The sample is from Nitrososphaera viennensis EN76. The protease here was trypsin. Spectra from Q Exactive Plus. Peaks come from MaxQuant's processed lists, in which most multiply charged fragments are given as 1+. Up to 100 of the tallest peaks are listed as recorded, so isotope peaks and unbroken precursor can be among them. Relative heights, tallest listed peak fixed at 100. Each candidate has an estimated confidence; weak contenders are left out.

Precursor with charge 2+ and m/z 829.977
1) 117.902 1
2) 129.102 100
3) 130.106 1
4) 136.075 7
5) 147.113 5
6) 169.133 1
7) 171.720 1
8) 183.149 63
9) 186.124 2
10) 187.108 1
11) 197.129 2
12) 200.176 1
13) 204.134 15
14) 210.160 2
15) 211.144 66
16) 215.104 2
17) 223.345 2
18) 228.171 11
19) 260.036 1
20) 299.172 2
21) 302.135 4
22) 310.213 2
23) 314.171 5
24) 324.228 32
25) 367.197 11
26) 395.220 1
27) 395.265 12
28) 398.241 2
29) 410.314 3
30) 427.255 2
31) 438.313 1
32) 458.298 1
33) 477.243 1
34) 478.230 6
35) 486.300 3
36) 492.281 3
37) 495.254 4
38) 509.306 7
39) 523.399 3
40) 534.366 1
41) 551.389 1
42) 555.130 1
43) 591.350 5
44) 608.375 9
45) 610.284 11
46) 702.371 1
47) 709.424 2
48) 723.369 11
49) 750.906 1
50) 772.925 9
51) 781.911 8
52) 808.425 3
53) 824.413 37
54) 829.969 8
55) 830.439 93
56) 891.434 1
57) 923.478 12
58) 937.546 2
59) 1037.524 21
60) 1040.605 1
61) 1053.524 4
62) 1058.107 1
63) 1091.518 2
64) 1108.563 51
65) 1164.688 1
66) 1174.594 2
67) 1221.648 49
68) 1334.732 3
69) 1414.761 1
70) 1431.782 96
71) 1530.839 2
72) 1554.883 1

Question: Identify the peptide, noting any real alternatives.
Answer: KVPIIANVTLDQYGK
ID confidence: confident, 99%

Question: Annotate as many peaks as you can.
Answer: 129.10 y1-H2O; 130.11 y1-H2O isotope; 136.08 Imm-Y; 147.11 y1; 169.13 internal VP-CO; 186.12 y2-H2O; 187.11 y2-NH3; 197.13 internal VP; 200.18 a2; 204.13 y2; 210.16 b2-H2O; 211.14 b2-NH3; 228.17 b2; 299.17 internal IAN; 310.21 internal VPI; 324.23 internal PII; 367.20 y3; 395.27 internal PIIA; 398.24 internal IANV; 410.31 a4; 438.31 b4; 477.24 y4-H2O; 478.23 y4-NH3; 495.25 y4; 509.31 internal PIIAN; 523.40 a5; 534.37 b5-NH3; 551.39 b5; 608.38 internal PIIANV; 610.28 y5; 723.37 y6; 824.41 y7; 923.48 y8; 1037.52 y9; 1108.56 y10; 1164.69 b11; 1221.65 y11; 1334.73 y12; 1414.76 y13-NH3; 1431.78 y13; 1530.84 y14